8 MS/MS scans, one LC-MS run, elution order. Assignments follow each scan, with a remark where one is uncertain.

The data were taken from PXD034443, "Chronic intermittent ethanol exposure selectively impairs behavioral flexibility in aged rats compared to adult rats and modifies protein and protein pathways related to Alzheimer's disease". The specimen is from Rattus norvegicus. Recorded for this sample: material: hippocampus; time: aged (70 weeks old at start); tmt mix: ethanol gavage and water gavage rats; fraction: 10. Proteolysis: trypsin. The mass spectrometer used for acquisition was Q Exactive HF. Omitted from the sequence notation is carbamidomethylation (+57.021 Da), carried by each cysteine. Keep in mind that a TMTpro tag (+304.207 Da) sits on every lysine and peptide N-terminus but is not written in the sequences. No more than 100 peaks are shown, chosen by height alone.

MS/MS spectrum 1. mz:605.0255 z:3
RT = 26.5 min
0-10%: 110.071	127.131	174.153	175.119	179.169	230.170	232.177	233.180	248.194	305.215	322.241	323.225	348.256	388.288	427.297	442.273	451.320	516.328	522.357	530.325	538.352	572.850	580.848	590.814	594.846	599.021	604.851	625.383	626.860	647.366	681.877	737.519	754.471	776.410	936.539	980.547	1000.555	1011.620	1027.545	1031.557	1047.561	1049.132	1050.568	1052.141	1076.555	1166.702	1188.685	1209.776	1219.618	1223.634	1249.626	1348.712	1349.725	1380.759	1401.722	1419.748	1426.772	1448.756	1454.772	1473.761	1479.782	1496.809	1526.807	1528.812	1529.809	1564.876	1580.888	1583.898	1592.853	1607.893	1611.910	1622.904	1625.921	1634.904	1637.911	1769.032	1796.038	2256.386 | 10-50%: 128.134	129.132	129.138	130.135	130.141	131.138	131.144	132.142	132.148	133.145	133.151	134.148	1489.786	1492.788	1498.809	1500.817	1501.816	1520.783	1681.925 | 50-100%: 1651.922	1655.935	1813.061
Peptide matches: no reliable match

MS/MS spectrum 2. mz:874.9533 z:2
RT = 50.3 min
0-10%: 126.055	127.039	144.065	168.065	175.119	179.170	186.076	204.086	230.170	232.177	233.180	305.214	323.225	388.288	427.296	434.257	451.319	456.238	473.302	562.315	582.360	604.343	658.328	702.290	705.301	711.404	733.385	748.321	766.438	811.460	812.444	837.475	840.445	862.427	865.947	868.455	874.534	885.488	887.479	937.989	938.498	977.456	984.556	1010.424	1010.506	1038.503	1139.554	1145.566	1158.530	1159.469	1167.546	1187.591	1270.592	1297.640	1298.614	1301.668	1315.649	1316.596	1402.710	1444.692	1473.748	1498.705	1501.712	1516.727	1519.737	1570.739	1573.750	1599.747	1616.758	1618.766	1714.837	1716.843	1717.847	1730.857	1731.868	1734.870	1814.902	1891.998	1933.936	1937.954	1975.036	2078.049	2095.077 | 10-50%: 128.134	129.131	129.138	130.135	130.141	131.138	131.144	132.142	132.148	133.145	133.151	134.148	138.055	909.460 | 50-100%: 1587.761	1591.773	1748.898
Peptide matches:
* EQPLDEEMK with a sodium ion in place of a proton (+21.982 Da) (unlocalised), probability 40%
Ions assigned: 128.134 reporter ion; 129.131 reporter ion; 129.138 reporter ion; 130.135 reporter ion; 130.141 reporter ion; 131.138 reporter ion; 131.144 reporter ion; 132.142 reporter ion; 132.148 reporter ion; 133.145 reporter ion; 133.151 reporter ion; 134.148 reporter ion; 305.214 intact tag; 434.257 b1; 451.319 y1; 562.315 b2; 582.360 y2; 658.328 y8++; 711.404 y3; 840.445 y4; 865.947 precursor-H2O++; 909.460 b5; 977.456 y5; 1010.506 a6; 1038.503 b6; 1139.554 a7; 1167.546 b7; 1187.591 y7; 1297.640 y8-H2O; 1298.614 y8-NH3; 1315.649 y8; 1748.898 precursor

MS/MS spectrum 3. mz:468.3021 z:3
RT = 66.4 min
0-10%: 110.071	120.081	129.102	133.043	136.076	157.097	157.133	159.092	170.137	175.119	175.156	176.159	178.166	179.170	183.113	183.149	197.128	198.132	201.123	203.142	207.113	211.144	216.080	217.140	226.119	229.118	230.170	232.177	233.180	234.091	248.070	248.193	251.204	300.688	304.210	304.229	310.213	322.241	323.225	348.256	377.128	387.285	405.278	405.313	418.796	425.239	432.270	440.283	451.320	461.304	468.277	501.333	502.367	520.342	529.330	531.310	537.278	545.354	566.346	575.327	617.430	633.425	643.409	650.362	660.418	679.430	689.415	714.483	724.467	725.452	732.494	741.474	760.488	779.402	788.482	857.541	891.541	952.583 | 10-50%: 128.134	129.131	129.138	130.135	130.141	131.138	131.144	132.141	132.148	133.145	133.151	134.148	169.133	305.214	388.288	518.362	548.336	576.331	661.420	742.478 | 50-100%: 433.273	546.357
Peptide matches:
* QLPVLD[Dehydrated]K, probability 90%
PTMs: dehydration on D6 | Calculated mass: 1401.8841 Da | Error: +0.3 ppm | Bond coverage: 6 of 6 | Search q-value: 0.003
Ions assigned: 128.134 reporter ion; 129.131 reporter ion; 129.138 reporter ion; 130.135 reporter ion; 130.141 reporter ion; 131.138 reporter ion; 131.144 reporter ion; 132.141 reporter ion; 132.148 reporter ion; 133.145 reporter ion; 133.151 reporter ion; 134.148 reporter ion; 169.133 internal PV-CO; 170.137 internal PV-CO iso1; 183.149 internal LP-CO; 197.128 internal PV; 198.132 internal PV iso1; 211.144 internal LP; 305.214 intact tag; 310.213 internal LPV; 405.278 a1; 433.273 b1; 451.320 y1; 518.362 a2; 529.330 b2-NH3; 531.310 y2-NH3; 546.357 b2; 548.336 y2; 643.409 b3; 661.420 y3; 714.483 a4; 724.467 b4-H2O; 725.452 b4-NH3; 742.478 b4; 760.488 y4; 857.541 y5; 952.583 b6

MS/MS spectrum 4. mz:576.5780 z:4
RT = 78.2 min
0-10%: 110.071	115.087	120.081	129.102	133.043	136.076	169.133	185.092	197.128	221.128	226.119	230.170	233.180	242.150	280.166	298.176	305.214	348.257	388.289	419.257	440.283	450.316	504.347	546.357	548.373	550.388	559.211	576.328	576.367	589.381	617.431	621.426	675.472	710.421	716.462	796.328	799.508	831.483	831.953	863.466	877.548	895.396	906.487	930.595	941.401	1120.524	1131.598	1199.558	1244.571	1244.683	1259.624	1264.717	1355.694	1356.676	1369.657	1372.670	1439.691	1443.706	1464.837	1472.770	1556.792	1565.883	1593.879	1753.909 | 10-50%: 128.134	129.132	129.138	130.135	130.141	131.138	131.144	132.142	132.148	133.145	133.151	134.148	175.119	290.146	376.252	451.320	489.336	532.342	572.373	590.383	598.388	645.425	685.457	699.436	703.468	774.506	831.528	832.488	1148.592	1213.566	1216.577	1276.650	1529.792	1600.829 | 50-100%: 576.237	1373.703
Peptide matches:
* AITIAGVPQSVTECVK, carrying a sodium ion in place of a proton (+21.982 Da) at an undetermined site, probability 90%
Ions assigned: 128.134 reporter ion; 129.132 reporter ion; 129.138 reporter ion; 130.135 reporter ion; 130.141 reporter ion; 131.138 reporter ion; 131.144 reporter ion; 132.142 reporter ion; 132.148 reporter ion; 133.043 Imm-C(cam); 133.145 reporter ion; 133.151 reporter ion; 134.148 reporter ion; 169.133 internal VP-CO; 197.128 internal VP; 226.119 internal PQ; 242.150 internal IAG; 305.214 intact tag; 348.257 a1; 376.252 b1; 451.320 y1; 489.336 b2; 550.388 y2; 572.373 b3-H2O; 590.383 b3; 675.472 a4; 685.457 b4-H2O; 703.468 b4; 710.421 y3; 774.506 b5; 831.528 b6; 930.595 b7; 1148.592 y7; 1259.624 y8-NH3; 1276.650 y8; 1355.694 y9-H2O; 1356.676 y9-NH3; 1373.703 y9; 1472.770 y10; 1529.792 y11; 1565.883 a13; 1593.879 b13; 1600.829 y12; 1753.909 b14

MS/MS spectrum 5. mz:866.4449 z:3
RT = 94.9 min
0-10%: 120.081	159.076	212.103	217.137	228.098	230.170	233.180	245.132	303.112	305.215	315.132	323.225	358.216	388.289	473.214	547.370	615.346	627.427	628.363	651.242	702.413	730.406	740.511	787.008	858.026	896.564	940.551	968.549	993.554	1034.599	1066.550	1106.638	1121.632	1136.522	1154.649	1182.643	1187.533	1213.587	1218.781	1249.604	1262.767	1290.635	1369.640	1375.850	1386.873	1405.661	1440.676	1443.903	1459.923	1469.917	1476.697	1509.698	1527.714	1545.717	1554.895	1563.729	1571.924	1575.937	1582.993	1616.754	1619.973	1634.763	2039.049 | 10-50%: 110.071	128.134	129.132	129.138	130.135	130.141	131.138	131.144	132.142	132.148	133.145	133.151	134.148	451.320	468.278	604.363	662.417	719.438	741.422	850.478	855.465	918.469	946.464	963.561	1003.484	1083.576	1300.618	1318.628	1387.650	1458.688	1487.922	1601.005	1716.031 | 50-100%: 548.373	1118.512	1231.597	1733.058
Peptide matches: unidentified

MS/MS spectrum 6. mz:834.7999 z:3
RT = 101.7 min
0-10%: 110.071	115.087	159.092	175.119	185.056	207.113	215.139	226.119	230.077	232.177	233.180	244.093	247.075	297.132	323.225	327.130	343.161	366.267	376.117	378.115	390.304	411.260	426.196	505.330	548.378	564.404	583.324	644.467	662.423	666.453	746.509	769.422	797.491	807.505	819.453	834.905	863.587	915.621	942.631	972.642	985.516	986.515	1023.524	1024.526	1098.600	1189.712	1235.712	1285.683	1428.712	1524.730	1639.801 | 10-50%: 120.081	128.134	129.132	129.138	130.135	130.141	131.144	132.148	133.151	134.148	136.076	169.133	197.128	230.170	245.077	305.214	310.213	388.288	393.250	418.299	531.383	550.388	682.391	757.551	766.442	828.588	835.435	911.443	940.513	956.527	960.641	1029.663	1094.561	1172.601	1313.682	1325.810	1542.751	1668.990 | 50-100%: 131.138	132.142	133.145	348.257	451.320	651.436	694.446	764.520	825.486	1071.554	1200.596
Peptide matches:
* ILYMMDEIN[Deamidated]NPVLTVK, probability 85%
* ILYMMDEINN[Deamidated]PVLTVK, probability 15%
PTMs: deamidation on N9 | Calculated mass: 2501.3771 Da | Error: +0.3 ppm | Bond coverage: 15 of 15 | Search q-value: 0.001
Ions assigned for the leading candidate: 128.134 reporter ion; 129.132 reporter ion; 129.138 reporter ion; 130.135 reporter ion; 130.141 reporter ion; 131.138 reporter ion; 131.144 reporter ion; 132.142 reporter ion; 132.148 reporter ion; 133.145 reporter ion; 133.151 reporter ion; 134.148 reporter ion; 136.076 Imm-Y; 169.133 internal PV-CO; 197.128 internal PV; 215.139 internal LT; 230.077 internal N[Deamidated]N; 245.077 internal DE; 247.075 internal MD; 305.214 intact tag; 310.213 internal PVL; 327.130 internal N[Deamidated]NP; 343.161 internal IN[Deamidated]N; 376.117 internal MDE; 378.115 internal MMD; 390.304 a1; 411.260 internal PVLT; 418.299 b1; 426.196 internal N[Deamidated]NPV; 451.320 y1; 531.383 b2; 550.388 y2; 651.436 y3; 666.453 a3; 694.446 b3; 746.509 y4-H2O; 764.520 y4; 797.491 a4; 825.486 b4; 863.587 y5; 942.631 y6-H2O; 956.527 b5; 960.641 y6; 986.515 y14++; 1071.554 b6; 1172.601 a7; 1189.712 y8; 1200.596 b7; 1285.683 a8; 1313.682 b8; 1428.712 b9; 1524.730 b10-H2O; 1542.751 b10; 1639.801 b11

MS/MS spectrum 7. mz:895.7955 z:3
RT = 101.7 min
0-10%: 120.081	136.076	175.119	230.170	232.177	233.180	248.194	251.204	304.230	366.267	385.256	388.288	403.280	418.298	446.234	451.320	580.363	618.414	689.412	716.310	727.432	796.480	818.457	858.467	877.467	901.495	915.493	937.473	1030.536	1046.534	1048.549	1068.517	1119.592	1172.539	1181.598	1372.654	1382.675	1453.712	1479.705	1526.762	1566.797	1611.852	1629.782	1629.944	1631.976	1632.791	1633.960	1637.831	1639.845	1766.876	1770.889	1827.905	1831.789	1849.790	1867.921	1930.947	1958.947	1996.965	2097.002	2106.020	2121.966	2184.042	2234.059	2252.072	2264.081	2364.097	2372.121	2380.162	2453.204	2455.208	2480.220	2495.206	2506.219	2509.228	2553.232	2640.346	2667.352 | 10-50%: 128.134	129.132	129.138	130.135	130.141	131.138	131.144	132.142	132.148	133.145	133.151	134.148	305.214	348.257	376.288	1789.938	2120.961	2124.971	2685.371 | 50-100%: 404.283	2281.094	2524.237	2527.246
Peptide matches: not identified

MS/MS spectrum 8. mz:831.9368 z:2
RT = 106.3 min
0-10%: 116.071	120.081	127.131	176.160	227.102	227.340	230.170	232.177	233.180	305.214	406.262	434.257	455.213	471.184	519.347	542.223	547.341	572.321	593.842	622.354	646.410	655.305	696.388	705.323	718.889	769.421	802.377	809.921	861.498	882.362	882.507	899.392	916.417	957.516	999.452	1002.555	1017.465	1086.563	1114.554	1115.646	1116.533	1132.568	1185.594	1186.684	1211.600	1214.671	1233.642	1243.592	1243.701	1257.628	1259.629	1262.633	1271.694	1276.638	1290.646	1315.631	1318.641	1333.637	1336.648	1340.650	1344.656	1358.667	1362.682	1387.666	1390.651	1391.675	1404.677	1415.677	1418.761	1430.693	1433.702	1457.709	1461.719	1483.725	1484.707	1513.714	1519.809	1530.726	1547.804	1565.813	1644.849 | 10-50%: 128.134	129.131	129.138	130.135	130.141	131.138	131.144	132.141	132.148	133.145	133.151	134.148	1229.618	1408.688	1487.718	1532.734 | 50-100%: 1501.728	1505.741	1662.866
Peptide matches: unidentified